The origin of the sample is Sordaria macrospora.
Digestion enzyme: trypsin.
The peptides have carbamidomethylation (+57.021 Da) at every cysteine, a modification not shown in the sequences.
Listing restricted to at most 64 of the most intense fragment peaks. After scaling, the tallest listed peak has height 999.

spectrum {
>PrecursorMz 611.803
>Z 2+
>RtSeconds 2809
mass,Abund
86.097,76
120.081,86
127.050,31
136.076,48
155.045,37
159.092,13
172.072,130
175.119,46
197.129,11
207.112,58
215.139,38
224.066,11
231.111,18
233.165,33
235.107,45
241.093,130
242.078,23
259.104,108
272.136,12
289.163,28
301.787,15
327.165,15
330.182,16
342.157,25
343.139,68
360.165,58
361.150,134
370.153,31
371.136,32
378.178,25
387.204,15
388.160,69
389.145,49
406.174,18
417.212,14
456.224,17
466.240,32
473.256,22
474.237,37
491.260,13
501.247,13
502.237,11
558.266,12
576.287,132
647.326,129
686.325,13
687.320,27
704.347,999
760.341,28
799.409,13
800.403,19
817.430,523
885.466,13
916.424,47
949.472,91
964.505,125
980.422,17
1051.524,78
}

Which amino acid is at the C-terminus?
Arginine (R)

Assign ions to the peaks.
{"175.12": "y1 +R", "289.16": "y2 +N", "704.35": "y6", "817.43": "y7 +L", "964.51": "y8 +F", "1051.52": "y9 +S", "172.07": "b2 +GN", "259.10": "b3 +S", "406.17": "b4 +F", "576.29": "b6 +LG", "647.33": "b7 +A", "272.14": "y2-NH3", "687.32": "y6-NH3", "799.41": "y7-H2O", "800.40": "y7-NH3", "474.24": "y8-NH3^2", "155.05": "b2-NH3", "241.09": "b3-H2O", "242.08": "b3-NH3", "388.16": "b4-H2O", "389.15": "b4-NH3", "501.25": "b5-H2O", "502.24": "b5-NH3", "558.27": "b6-H2O", "916.42": "b9-H2O", "231.11": "a3", "378.18": "a4", "207.11": "SF-CO internal", "235.11": "SF internal", "86.10": "Imm-L/I", "120.08": "Imm-F", "159.09": "Imm-W"}

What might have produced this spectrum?
GNSFLGATWNR
Assignment confidence: 0.99

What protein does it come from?
Glucose-6-phosphate 1-dehydrogenase (SMACR_04606, A0A8S8ZYY3), residues 203 to 213.

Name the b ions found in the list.
b2, b3, b4, b6 and b7.

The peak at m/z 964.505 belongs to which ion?
The ion y8 gives the peak at m/z 964.505; it corresponds to the last 8 residues (FLGATWNR), charge 1+.

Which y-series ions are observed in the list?
y1, y2, y6, y7, y8 and y9.